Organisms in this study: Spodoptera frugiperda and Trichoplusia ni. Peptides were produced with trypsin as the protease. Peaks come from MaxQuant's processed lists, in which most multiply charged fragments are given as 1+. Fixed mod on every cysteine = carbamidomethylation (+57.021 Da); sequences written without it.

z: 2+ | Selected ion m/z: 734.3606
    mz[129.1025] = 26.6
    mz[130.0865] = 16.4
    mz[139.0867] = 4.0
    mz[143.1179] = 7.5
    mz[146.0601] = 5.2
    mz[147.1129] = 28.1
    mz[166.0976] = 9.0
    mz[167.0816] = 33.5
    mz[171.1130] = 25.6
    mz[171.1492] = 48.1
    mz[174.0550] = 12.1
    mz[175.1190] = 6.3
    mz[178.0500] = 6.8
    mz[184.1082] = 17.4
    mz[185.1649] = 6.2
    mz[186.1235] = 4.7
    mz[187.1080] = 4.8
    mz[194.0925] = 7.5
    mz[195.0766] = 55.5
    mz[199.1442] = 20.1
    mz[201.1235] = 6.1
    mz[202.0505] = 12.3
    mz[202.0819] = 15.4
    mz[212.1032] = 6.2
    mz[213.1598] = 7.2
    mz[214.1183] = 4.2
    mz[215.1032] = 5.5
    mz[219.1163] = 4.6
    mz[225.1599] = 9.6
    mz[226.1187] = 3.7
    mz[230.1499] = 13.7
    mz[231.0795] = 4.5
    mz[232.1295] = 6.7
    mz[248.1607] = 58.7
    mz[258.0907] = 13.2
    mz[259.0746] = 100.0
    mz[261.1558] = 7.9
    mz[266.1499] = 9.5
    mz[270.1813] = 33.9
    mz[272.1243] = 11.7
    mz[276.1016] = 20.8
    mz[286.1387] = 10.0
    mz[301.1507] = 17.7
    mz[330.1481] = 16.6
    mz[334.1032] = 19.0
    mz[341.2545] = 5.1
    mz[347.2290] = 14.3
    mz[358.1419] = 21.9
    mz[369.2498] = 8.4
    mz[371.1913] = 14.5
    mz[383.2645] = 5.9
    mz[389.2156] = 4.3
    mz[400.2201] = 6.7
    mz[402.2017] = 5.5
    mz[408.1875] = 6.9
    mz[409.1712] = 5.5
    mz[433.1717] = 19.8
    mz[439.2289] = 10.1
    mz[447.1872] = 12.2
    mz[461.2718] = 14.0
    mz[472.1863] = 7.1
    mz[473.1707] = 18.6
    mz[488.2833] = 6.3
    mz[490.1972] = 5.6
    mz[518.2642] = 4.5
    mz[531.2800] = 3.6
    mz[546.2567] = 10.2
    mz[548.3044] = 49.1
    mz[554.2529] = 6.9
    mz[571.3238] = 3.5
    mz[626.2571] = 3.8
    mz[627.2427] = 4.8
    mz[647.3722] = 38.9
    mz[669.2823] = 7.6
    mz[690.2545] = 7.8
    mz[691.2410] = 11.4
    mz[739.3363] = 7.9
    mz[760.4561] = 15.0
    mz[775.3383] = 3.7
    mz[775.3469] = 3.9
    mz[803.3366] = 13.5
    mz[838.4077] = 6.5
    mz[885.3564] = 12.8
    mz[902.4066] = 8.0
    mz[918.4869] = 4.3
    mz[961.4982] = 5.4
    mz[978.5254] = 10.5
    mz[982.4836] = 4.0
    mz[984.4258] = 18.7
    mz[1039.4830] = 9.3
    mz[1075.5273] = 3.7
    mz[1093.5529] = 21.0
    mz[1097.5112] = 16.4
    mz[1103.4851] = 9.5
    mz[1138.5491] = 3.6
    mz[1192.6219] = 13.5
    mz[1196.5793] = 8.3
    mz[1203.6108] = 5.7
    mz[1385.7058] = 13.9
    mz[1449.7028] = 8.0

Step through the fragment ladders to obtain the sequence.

The precursor ion (m/z 734.3606, charge 2+) has a neutral mass of 1466.707 Da.

y-ion ladder, read starting at the C-terminus, from H2O plus a proton (19.018):
y1 147.1129: +128.0951 = K
y2 248.1607: +101.0478 = T
y3 347.2290: +99.0683 = V
y4 461.2718: +114.0428 = N
y5 548.3044: +87.0326 = S
y6 647.3722: +99.0678 = V
y7 760.4561: +113.0839 = L/I
y ion 978.5254: +218.0693 = a gap consistent with A + M(+15.99), or M + S
y ion 1093.5529: +115.0275 = D
y ion 1192.6219: +99.0690 = V
Gap from the last y ion to MH+: 275.09 = a gap consistent with M(+15.99) + Q

The b ions, taken from the N-terminus, build up from a proton (1.007):
b2 276.1016: +275.0943 = a gap consistent with M(+15.99) + Q
b4 490.1972: +214.0956 = a gap consistent with D + V

These steps get as far as <275.0943>VD<218.0693>LVSNVTK, leaving the gaps open. Each L may be isoleucine.

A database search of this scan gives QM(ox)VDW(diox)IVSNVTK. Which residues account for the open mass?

- QM(ox): calculated 275.094, observed 275.0943
- W(diox): calculated 218.069, observed 218.0693
Peptide mass: 1466.708 Da (calculated).

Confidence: 90%
Interpreted peaks:
147.1129  y1 +K
248.1607  y2 +T
347.2290  y3 +V
461.2718  y4 +N
548.3044  y5 +S
647.3722  y6 +V
760.4561  y7 +I
978.5254  y8 +W(diox)
1093.5529  y9 +D
1192.6219  y10 +V
276.1016  b2 +QM(ox)
490.1972  b4 +VD
129.1025  y1-H2O
130.0865  y1-NH3
230.1499  y2-H2O
531.2800  y5-NH3
961.4982  y8-NH3
212.1032  b2-CH4SO
258.0907  b2-H2O
259.0746  b2-NH3
358.1419  b3-NH3
472.1863  b4-H2O
473.1707  b4-NH3
690.2545  b5-H2O
691.2410  b5-NH3
803.3366  b6-H2O
902.4066  b7-H2O
1103.4851  b9-H2O
185.1649  int IV-CO
186.1235  int NV-CO
187.1080  int VS
201.1235  int VT
202.0819  int SN
213.1598  int IV
214.1183  int NV
215.1032  int VD
301.1507  int VSN
334.1032  int DW(diox)
400.2201  int VSNV
402.2017  int SNVT
433.1717  int VDW(diox)
447.1872  int DW(diox)I
518.2642  int W(diox)IVS
546.2567  int VDW(diox)I